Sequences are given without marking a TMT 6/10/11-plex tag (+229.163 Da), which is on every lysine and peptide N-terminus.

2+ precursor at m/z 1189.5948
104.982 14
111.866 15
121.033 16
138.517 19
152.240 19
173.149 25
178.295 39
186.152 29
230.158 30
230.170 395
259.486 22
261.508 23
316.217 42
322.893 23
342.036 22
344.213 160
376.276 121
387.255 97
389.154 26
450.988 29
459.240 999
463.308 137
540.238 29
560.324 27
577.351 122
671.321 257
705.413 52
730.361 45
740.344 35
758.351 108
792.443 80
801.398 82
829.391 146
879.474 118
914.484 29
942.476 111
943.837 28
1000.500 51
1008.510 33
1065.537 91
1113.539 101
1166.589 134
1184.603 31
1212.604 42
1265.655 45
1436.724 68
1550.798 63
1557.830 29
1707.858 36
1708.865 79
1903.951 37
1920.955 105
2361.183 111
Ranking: {"NDPDSALGNVTGESSQNSK": "99%"}
PTMs: only the fixed ones
Theoretical neutral mass: 2377.1763 Da
Intensity explained: 77%
Backbone bonds with an ion: 16 of 18
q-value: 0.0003
Residues whose order the peaks leave open: P3-D4, G8-N9
Fragment annotation:
m/z 376.276: y1
m/z 463.308: y2
m/z 577.351: y3
m/z 705.413: y4
m/z 792.443: y5
m/z 879.474: y6
m/z 1008.510: y7
m/z 1065.537: y8
m/z 1166.589: y9
m/z 1265.655: y10
m/z 1436.724: y12
m/z 344.213: b1
m/z 459.240: b2
m/z 671.321: b4
m/z 758.351: b5
m/z 829.391: b6
m/z 942.476: b7
m/z 1113.539: b9
m/z 1212.604: b10
m/z 560.324: y3-NH3
m/z 740.344: b5-H2O
m/z 316.217: a1
m/z 730.361: a5
m/z 801.398: a6
m/z 914.484: a7
m/z 230.170: whole tag

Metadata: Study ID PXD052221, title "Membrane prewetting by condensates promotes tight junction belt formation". Sample organism: Canis lupus familiaris. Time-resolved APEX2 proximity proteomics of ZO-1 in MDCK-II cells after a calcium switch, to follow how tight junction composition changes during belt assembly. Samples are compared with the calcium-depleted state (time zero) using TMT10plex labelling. The sample: strain: MDCK-II. Proteolysis was carried out with trypsin. The spectra were recorded on Orbitrap Fusion Lumos.